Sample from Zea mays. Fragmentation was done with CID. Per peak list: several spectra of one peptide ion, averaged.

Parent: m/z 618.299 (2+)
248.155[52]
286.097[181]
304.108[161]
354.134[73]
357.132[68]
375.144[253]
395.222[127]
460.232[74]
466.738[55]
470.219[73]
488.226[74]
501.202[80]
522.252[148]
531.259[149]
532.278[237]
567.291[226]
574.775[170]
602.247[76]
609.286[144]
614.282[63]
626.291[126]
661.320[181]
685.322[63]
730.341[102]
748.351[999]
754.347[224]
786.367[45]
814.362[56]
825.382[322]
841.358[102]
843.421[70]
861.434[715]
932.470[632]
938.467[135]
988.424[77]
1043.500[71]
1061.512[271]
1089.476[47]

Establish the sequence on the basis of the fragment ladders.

The precursor ion at m/z 618.299 carries charge 2+, so its neutral mass is 1234.583 Da.

y ladder, read from the C-terminal end, beginning with water plus a proton (19.018):
y2 248.155: +229.137 = possibly K + T
y3 395.222: +147.067 = F
y4 532.278: +137.056 = H
y5 661.320: +129.042 = E
y6 748.351: +87.031 = S
y7 861.434: +113.083 = L/I
y8 932.470: +71.036 = A
y9 1061.512: +129.042 = E
What is left from the last y ion to MH+: 174.08 = perhaps S + S

Stepping through the b ions from the N-terminus, beginning from a proton (1.007):
b 304.108: +303.101 = a stretch that the mass alone does not identify
b 375.144: +71.036 = A
b 488.226: +113.082 = L/I
b 841.358: +353.132 = a stretch that the mass alone does not identify
b 988.424: +147.066 = F
b 1089.476: +101.052 = T
End of the b ladder to MH+ - H2O: 128.10 = K

That gives <174.08>EALSEHFTK; these steps do not settle the rest. L stands for leucine or isoleucine, which have the same mass.

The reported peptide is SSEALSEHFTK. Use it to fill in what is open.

SS weighs 174.064, for the gap of 174.08.
Peptide mass: 1234.583 Da (calculated).

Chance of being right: 99%
Assignments: [(748.351, "y6"), (861.434, "y7"), (932.470, "y8"), (1061.512, "y9"), (375.144, "b4"), (532.278, "y4"), (661.320, "y5"), (286.097, "b3-H2O"), (574.775, "y10²⁺"), (304.108, "b3"), (531.259, "y9²⁺"), (522.252, "y9-H2O²⁺"), (609.286, "p-H2O²⁺"), (395.222, "y3"), (841.358, "b8"), (730.341, "y6-H2O"), (501.202, "SEHF internal"), (988.424, "b9"), (460.232, "a5"), (488.226, "b5"), (354.134, "SEH internal"), (470.219, "b5-H2O"), (1043.500, "y9-H2O"), (843.421, "y7-H2O"), (357.132, "b4-H2O"), (466.738, "y8²⁺"), (248.155, "y2"), (1089.476, "b10")]